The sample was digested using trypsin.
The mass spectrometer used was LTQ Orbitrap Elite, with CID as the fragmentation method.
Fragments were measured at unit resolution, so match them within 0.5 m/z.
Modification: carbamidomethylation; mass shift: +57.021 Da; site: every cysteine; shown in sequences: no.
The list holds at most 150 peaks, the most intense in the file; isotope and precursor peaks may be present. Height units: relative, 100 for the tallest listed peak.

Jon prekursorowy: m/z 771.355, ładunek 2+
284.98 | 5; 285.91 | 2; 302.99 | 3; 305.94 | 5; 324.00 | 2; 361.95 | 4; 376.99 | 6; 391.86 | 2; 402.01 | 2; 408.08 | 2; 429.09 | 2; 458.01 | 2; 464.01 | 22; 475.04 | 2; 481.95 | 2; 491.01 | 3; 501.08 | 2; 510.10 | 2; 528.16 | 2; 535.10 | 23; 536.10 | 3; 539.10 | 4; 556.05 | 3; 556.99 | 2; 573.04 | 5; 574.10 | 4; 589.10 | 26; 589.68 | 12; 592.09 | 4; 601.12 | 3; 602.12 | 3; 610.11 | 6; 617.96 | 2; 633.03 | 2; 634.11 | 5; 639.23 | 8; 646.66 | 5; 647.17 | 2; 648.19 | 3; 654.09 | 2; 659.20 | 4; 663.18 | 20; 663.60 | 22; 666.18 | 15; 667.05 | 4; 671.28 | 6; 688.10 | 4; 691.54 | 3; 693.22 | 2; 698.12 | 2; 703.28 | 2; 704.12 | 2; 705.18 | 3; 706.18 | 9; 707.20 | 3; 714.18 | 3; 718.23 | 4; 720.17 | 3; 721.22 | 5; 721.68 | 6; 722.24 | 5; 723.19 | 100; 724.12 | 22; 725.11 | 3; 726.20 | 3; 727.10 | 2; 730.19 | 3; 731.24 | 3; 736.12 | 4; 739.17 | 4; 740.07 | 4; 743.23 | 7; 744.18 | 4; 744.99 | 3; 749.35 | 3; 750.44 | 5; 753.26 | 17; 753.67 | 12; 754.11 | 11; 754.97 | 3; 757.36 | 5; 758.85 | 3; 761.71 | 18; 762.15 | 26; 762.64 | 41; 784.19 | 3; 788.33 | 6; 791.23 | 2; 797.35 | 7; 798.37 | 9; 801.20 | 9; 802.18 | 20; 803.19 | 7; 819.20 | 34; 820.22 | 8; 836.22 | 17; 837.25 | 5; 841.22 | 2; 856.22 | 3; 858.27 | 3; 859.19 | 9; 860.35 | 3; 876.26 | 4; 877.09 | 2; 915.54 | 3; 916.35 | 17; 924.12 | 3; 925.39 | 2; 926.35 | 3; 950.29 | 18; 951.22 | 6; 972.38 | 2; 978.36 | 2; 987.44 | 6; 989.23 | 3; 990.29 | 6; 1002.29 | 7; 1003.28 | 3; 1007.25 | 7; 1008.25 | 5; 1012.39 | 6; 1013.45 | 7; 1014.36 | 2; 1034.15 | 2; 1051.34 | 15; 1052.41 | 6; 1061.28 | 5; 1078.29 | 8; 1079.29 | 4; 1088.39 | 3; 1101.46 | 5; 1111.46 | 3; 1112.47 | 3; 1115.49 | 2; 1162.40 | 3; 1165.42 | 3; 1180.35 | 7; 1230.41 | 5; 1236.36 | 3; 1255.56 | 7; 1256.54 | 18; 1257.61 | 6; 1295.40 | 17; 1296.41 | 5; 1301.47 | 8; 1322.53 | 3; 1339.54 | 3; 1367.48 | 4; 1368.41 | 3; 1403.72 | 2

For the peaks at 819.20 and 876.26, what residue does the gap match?
Between the peaks lies a gap of 57.06, matching glycine (G), for which the residue mass is 57.02.

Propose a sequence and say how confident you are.
VFDETNIGMASAMR
Probability correct: 0.99
Not ruled out: none

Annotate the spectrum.
305.94 is y2; 376.99 is y3; 464.01 is y4; 535.10 is y5; 666.18 is y6; 723.19 is y7; 836.22 is y8; 950.29 is y9; 1051.34 is y10; 1180.35 is y11; 1295.40 is y12; 491.01 is b4; 592.09 is b5; 706.18 is b6; 819.20 is b7; 876.26 is b8; 1007.25 is b9; 1078.29 is b10; 1165.42 is b11; 1236.36 is b12; 1367.48 is b13; 705.18 is y7-H2O; 1162.40 is y11-H2O; 688.10 is b6-H2O; 801.20 is b7-H2O; 802.18 is b7-NH3; 858.27 is b8-H2O; 859.19 is b8-NH3; 990.29 is b9-NH3; 1061.28 is b10-NH3; 762.64 is precursor-H2O 2+; 536.10 is y5 13C; 667.05 is y6 13C; 707.20 is b6 13C; 724.12 is y7 13C; 803.19 is b7-NH3 13C; 820.22 is b7 13C; 837.25 is y8 13C; 860.35 is b8-NH3 13C; 877.09 is b8 13C; 951.22 is y9 13C; 1008.25 is b9 13C; 1052.41 is y10 13C; 1079.29 is b10 13C; 1296.41 is y12 13C; 1368.41 is b13 13C

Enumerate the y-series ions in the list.
y2, y3, y4, y5, y6, y7, y8, y9, y10, y11 and y12.